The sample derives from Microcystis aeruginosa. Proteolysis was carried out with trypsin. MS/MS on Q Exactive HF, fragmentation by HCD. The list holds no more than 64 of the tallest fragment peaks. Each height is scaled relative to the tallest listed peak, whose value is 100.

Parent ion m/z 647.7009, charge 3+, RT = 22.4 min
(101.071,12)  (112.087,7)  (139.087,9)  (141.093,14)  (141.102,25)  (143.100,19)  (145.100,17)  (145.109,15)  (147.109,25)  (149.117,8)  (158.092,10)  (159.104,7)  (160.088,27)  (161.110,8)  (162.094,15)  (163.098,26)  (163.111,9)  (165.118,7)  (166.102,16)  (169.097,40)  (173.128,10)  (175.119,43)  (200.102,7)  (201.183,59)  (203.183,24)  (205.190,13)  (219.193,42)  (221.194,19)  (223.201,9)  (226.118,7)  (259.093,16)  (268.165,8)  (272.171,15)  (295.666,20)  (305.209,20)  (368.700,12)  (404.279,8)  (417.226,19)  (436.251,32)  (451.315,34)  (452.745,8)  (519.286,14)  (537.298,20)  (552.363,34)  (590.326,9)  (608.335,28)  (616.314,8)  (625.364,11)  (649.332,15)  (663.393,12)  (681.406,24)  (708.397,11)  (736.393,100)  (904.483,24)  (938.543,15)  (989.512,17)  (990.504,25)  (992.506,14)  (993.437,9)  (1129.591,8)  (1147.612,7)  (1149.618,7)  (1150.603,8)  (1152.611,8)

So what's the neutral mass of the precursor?
1940.081 Da, found by subtracting 1.00728 from the m/z and multiplying the difference by 3.

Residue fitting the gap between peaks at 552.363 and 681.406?
For a gap of 129.043, the match is glutamate (E), with residue mass 129.043.

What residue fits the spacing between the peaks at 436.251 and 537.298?
The gap amounts to 101.047; the matching residue is threonine (T) at residue mass 101.048.

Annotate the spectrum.
451.315 [y1 +K(+304.21)], 552.363 [y2 +T], 681.406 [y3 +E], 938.543 [y6 +GSI], 436.251 [b1 +(+304.21)-M], 537.298 [b2 +T], 608.335 [b3 +A], 736.393 [b4 +Q], 904.483 [b6 +PA], 1147.612 [b9 +VGS], 663.393 [y3-18], 519.286 [b2-18], 590.326 [b3-18], 1129.591 [b9-18], 708.397 [a4], 268.165 [int PAV], 101.071 [immonium Q], 305.209 [cleaved tag]

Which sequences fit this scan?
(+304.21)-MTAQPAVGSIETK(+304.21) - 0.99

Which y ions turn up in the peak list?
y1, y2, y3 and y6.

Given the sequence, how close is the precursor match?
Using the theoretical m/z of 647.7027, one obtains an error of -2.8 ppm.